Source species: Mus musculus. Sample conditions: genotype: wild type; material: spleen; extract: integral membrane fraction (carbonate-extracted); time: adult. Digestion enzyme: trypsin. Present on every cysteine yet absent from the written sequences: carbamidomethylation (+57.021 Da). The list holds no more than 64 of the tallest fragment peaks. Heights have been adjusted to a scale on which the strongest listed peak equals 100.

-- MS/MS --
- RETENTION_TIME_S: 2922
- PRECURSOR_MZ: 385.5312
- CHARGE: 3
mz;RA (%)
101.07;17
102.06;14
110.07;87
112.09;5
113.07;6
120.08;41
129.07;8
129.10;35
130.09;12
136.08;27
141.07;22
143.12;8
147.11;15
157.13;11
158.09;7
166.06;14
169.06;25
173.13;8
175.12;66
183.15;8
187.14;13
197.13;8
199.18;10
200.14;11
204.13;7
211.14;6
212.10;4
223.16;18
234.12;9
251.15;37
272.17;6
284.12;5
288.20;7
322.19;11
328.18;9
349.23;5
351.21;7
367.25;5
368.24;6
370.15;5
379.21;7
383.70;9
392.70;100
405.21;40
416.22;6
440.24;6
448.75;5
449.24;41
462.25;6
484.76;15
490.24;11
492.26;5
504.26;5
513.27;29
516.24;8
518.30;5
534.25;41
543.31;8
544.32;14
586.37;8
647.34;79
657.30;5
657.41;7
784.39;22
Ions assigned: 101.07: int GA-CO, 102.06: a1, 110.07: immonium H, 112.09: immonium R-NH3, 129.07: int GA, 169.06: b2-H2O, 223.16: int LH-CO, 251.15: int LH, 322.19: int ALH, 379.21: int GALH, 383.70: y6-H2O^2, 392.70: y6^2, 405.21: y3, 440.24: y7-H2O^2, 449.24: y7^2, 484.76: y8^2, 490.24: b5-H2O, 504.26: b9^2, 513.27: y9^2, 516.24: y4-H2O, 534.25: y4, 647.34: y5, 784.39: y6
Candidates, best first:
* EGALHLETRE (confidence 0.99)
Modifications: none
Elemental formula: C48H79N15O18
Calculated mass: 1153.5728 Da
Precursor mass error: -0.8 ppm
Share of listed intensity explained: 57%
Bond coverage: 8 of 9
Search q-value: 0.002
Source protein: Complement receptor type 2 (Cr2, P19070)
Protein positions: 1005-1014
Species: Mus musculus
Termini: one end was not made by the enzyme